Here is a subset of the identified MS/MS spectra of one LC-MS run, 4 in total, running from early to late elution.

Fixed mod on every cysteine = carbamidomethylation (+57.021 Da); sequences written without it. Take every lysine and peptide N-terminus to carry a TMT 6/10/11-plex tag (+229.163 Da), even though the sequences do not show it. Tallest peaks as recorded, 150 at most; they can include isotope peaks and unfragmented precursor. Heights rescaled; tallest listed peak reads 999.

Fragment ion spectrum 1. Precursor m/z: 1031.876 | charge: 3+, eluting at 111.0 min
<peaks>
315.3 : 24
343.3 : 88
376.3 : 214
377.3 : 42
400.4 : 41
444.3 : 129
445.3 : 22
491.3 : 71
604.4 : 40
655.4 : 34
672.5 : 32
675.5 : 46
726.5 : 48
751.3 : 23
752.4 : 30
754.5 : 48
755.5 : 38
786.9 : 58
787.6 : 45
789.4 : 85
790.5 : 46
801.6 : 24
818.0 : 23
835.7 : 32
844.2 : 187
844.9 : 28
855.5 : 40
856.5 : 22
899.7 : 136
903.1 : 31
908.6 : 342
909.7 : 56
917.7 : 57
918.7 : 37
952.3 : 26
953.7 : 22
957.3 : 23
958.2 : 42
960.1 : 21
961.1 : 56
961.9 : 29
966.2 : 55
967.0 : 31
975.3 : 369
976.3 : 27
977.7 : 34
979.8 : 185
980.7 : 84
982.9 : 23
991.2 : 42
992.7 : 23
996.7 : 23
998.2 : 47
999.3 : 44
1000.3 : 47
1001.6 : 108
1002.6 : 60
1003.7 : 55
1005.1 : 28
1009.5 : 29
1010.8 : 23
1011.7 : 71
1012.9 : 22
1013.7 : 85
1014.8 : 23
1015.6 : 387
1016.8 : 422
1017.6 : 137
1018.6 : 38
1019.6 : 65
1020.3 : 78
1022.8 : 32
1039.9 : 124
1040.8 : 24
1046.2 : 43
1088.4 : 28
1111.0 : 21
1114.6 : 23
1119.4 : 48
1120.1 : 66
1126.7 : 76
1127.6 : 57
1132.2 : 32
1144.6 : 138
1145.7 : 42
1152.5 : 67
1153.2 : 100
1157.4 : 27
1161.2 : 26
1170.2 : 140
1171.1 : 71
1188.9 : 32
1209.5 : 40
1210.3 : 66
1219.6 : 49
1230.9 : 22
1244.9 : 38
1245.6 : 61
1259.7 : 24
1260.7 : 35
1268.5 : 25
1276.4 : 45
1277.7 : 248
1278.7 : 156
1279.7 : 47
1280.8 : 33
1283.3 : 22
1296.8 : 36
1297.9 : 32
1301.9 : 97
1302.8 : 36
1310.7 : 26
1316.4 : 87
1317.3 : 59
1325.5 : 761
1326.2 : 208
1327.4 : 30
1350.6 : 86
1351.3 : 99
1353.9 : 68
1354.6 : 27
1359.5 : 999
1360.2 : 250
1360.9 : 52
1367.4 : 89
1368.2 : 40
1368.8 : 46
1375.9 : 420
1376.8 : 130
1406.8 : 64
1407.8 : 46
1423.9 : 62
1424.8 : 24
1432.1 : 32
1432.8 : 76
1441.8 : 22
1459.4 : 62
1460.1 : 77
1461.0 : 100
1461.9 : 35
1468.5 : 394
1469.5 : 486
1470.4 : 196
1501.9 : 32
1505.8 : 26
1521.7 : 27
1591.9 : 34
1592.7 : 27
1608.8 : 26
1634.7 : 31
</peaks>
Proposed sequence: ITPNVTFCDENAKEPENALDK picked at isotope +1
Chance of being right: 0.98
What each peak is: 376.3 [y1 +K], 491.3 [y2 +D], 604.4 [y3 +L], 675.5 [y4 +A], 789.4 [y5 +N], 1015.6 [y7 +PE], 1144.6 [y8 +E], 1501.9 [y9 +K], 844.2 [y11++ +NA], 908.6 [y12++ +E], 1170.2 [y16++], 1219.6 [y17++ +V], 1325.5 [y19++ +PN], 1375.9 [y20++ +T], 343.3 [b1 +I], 444.3 [b2 +T], 655.4 [b4 +PN], 754.5 [b5 +V], 855.5 [b6 +T], 1277.7 [b9 +FCD], 1406.8 [b10 +E], 1591.9 [b12 +NA], 975.3 [b13++ +K], 1039.9 [b14++ +E], 1301.9 [b19++], 1359.5 [b20++ +D], 899.7 [y12-H2O++], 1316.4 [y19-H2O++], 1259.7 [b9-H2O], 1260.7 [b9-NH3], 315.3 [a1], 1350.6 [b20-H2O++ or b20-NH3++], 377.3 [y1 13C], 445.3 [b2 13C], 790.5 [y5 13C], 856.5 [b6 13C], 1278.7 [b9 13C], 1407.8 [b10 13C], 1592.7 [b12 13C]

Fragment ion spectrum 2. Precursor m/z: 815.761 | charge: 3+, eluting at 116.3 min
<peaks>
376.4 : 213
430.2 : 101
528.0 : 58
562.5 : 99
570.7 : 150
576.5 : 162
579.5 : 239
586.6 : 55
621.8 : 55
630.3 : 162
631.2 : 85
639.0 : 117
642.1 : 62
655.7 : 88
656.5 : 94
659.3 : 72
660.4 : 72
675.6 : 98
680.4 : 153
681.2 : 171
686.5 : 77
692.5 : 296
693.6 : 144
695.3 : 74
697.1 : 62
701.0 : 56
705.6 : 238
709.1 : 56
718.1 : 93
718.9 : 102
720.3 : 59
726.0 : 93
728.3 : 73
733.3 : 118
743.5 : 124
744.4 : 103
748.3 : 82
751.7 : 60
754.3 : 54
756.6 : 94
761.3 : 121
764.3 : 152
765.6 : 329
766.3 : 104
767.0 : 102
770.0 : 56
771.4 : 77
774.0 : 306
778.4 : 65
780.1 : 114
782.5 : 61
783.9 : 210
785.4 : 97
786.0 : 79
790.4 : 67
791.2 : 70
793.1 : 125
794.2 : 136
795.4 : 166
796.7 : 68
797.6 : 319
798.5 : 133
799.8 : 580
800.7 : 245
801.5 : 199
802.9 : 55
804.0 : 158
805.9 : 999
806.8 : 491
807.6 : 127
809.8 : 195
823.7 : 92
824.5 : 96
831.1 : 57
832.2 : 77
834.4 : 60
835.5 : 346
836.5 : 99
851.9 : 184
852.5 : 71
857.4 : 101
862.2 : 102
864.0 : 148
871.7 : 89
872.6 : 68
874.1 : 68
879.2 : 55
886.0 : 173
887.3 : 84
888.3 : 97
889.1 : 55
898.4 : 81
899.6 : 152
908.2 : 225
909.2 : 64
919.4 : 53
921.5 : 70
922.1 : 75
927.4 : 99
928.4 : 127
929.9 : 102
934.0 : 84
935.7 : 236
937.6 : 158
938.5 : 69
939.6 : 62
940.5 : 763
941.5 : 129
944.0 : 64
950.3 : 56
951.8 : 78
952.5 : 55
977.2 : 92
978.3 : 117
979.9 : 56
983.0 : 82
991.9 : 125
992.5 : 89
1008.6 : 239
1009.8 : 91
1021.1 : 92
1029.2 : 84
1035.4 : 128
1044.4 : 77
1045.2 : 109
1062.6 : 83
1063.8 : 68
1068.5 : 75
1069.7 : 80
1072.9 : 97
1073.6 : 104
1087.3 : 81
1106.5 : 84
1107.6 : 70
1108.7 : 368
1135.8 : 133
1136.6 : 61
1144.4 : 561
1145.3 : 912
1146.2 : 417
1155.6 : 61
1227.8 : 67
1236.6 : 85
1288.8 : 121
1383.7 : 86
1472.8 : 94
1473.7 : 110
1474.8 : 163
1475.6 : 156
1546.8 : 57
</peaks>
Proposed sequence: AESLIGVYPEQGDCVISK with a sodium ion in place of a proton (+21.982 Da) (unlocalised)
Chance of being right: 0.90
What each peak is: 376.4 [y1 +K], 576.5 [y3 +IS], 675.6 [y4 +V], 835.5 [y5 +C], 1383.7 [y10], 692.5 [y10++], 1546.8 [y11 +Y], 774.0 [y11++], 823.7 [y12++ +V], 851.9 [y13++ +G], 1008.6 [y16++ +SLI], 430.2 [b2 +AE], 630.3 [b4 +SL], 743.5 [b5 +I], 899.6 [b7 +GV], 1062.6 [b8 +Y], 1288.8 [b10 +PE], 709.1 [b11++ +Q], 1473.7 [b12 +G], 805.9 [b13++ +D[+21.9819]], 886.0 [b14++ +C], 935.7 [b15++ +V], 782.5 [b6-H2O], 631.2 [b4 13C], 836.5 [y5 13C]

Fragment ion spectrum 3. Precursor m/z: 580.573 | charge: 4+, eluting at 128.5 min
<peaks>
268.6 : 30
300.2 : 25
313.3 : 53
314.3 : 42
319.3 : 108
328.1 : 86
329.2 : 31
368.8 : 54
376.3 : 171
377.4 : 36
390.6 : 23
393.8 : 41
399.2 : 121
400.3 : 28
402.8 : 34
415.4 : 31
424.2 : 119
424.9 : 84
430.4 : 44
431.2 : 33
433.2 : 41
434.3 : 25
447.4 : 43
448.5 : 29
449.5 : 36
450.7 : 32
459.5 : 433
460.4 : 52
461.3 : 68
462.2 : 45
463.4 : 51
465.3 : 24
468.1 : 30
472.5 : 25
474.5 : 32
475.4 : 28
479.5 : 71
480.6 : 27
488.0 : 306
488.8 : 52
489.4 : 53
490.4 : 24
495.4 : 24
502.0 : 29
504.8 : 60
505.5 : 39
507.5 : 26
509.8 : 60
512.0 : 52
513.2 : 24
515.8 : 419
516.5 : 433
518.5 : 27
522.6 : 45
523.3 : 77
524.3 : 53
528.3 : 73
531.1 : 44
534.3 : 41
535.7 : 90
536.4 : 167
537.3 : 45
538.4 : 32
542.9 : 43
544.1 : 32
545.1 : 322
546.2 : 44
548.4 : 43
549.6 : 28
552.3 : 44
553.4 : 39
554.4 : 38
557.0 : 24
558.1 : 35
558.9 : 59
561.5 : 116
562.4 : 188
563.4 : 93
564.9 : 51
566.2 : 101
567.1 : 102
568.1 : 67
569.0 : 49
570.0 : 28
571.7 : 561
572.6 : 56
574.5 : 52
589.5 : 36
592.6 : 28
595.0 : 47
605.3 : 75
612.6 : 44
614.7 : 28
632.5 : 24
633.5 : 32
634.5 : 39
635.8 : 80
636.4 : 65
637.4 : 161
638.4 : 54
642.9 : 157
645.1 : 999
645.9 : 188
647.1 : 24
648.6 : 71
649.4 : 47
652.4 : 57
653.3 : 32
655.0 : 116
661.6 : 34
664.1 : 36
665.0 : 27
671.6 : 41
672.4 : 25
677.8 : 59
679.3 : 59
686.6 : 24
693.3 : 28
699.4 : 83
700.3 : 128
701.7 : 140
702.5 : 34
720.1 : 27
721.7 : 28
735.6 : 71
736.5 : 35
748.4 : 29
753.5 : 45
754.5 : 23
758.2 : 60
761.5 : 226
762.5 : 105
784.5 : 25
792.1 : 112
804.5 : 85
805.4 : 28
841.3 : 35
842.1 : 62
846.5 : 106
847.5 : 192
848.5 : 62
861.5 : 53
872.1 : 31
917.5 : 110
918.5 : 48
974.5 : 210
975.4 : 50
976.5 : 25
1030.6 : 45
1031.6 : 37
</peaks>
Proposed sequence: ETESQLLPDVGAIVTCK picked at isotope +1
Chance of being right: 0.99
What each peak is: 376.3 [y1 +K], 536.4 [y2 +C], 637.4 [y3 +T], 319.3 [y3++], 645.1 [y10++], 701.7 [y11++ +L], 804.5 [b5], 917.5 [b6 +L], 459.5 [b6++], 1030.6 [b7 +L], 515.8 [b7++], 700.3 [b11++], 792.1 [b13++ +AI], 377.4 [y1 13C], 537.3 [y2 13C], 638.4 [y3 13C], 805.4 [b5 13C], 918.5 [b6 13C], 1031.6 [b7 13C]

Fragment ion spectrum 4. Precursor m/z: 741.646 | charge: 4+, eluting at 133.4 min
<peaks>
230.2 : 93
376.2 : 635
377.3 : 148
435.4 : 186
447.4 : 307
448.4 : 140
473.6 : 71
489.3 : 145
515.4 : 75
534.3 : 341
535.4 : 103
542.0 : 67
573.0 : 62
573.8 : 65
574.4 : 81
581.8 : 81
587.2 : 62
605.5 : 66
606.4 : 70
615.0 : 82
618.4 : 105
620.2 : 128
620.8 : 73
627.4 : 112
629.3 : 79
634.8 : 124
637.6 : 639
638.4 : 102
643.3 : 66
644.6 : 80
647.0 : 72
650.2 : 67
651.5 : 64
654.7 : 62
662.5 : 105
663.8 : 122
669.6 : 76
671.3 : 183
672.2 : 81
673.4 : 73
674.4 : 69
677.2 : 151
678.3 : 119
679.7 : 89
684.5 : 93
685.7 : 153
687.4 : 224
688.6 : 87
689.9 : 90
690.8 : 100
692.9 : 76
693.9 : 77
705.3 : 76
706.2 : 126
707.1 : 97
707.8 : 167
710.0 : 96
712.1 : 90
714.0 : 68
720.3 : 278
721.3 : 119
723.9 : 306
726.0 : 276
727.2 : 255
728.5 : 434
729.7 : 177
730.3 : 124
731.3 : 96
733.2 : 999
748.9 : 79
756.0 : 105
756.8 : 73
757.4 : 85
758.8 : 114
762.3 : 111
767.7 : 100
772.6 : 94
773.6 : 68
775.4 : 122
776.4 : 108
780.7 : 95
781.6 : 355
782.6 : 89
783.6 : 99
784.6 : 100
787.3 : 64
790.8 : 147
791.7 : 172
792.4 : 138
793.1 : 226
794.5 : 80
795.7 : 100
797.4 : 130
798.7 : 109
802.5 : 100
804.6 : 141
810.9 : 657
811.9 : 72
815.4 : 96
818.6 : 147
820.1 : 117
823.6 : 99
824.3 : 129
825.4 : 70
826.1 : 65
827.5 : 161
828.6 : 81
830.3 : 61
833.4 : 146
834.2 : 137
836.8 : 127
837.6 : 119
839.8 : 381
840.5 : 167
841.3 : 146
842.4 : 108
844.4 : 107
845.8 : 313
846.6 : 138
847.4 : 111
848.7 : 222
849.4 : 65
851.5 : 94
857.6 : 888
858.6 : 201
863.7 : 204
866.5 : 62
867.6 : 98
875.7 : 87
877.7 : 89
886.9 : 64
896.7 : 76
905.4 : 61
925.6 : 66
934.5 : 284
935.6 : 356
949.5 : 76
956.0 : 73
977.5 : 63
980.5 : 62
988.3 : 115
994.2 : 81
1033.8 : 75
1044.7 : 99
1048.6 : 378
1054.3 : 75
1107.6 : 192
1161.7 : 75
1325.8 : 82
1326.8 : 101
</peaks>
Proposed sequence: QFIDSNPNQPLVILEM[+15.9949]ESGASAK picked at isotope +1
Chance of being right: 0.98
What each peak is: 376.2 [y1 +K], 447.4 [y2 +A], 534.3 [y3 +S], 605.5 [y4 +A], 662.5 [y5 +G], 690.8 [y11++], 845.8 [y14++ +PLV], 618.4 [b3 +QFI], 934.5 [b6 +DSN], 848.7 [b13++], 1107.6 [b17++], 587.2 [y4-H2O], 839.8 [b13-H2O++], 377.3 [y1 13C], 535.4 [y3 13C]

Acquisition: Sample species: Homo sapiens. The proteins were cleaved with trypsin. The instrument in this experiment was Orbitrap Fusion Lumos; ions were fragmented by CID. Fragments were measured at unit resolution, so match them within 0.5 m/z.